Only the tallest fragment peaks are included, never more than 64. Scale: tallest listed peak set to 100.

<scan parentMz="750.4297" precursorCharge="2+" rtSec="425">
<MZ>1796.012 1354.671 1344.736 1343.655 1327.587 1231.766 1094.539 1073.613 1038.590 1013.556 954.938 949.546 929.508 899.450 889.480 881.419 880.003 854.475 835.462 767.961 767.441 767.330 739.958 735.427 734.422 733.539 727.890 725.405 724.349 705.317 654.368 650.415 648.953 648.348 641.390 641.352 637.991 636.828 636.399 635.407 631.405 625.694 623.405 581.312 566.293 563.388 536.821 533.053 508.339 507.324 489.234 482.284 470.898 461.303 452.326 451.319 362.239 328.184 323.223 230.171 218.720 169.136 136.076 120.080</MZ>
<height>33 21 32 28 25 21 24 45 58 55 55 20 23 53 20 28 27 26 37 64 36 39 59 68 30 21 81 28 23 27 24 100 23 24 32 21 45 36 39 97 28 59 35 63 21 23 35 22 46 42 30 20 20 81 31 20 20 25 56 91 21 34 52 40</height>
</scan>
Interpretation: (+304.21)-GVWSMPSK(+304.21)
Reliability: 90%
Modifications: a TMTpro tag on the N-terminus and a TMTpro tag on K8; Share of listed intensity explained: 12%; Taxon: Homo sapiens; Measured neutral mass: 1498.845 Da; Order not shown by the fragments: W3-S4, P6-S7
Explained peaks:
362.239	b1
451.319	y1
461.303	b2
635.407	y3
734.422	b4
835.462	y5-H2O

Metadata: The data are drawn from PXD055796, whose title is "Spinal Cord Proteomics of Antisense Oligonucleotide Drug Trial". Derived from Homo sapiens. Digested with trypsin. Setup: Orbitrap Astral, HCD.